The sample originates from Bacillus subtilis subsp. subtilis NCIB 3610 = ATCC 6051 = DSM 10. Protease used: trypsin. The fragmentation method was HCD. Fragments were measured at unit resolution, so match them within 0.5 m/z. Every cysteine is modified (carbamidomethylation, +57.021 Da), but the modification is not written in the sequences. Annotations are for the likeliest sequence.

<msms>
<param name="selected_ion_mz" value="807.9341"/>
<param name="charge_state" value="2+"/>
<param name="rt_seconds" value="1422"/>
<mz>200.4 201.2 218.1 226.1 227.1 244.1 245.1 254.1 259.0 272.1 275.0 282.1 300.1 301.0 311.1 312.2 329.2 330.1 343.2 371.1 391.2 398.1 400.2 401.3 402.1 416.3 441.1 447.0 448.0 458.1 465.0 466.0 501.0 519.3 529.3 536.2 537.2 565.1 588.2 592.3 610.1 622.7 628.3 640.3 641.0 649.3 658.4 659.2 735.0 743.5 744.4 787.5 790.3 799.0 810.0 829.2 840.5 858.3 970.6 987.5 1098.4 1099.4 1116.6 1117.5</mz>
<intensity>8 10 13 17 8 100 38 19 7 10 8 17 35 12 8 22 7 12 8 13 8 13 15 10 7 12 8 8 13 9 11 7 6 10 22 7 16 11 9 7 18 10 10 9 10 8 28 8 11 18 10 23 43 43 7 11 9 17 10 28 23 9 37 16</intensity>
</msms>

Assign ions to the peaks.
799.0 [precursor-H2O++], 1116.6 [y(9)], 300.1 [b(3)], 658.4 [y(5)], 987.5 [y(8)], 787.5 [y(6)], 529.3 [y(4)], 743.5 [y(13)++], 282.1 [b(3)-H2O], 1117.5 [y(9) iso1], 398.1 [y(3)-H2O], 218.1 [y(2)], 371.1 [b(4)], 416.3 [y(3)], 272.1 [a(3)], 628.3 [b(6)], 840.5 [y(7)-H2O], 659.2 [y(5) iso1], 343.2 [a(4)]

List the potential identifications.
EGIAKEEAEELK(but)AK (high, 90%)